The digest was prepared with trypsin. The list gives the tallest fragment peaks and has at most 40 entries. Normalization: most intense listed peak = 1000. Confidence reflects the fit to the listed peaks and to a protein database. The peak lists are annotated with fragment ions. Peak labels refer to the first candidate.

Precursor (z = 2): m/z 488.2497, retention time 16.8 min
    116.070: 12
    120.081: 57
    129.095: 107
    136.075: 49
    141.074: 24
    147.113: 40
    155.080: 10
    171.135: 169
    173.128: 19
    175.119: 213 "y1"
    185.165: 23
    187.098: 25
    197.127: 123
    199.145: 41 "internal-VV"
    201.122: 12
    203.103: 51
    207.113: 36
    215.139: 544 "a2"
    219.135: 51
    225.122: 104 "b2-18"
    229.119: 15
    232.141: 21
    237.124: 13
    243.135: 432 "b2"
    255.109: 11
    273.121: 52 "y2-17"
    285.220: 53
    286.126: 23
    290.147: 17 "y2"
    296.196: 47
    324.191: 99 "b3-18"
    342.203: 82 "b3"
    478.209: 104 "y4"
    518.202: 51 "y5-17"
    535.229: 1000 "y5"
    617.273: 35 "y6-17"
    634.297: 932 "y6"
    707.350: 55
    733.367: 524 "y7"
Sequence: ELVVGGMDR - 99%
Molecular formula: C40H70N12O14S
Calculated mass: 974.4855 Da
Error: -0.7 ppm
Bonds covered: 6 of 8
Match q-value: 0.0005
Stretches of unproven order: E1-L2, G6-M7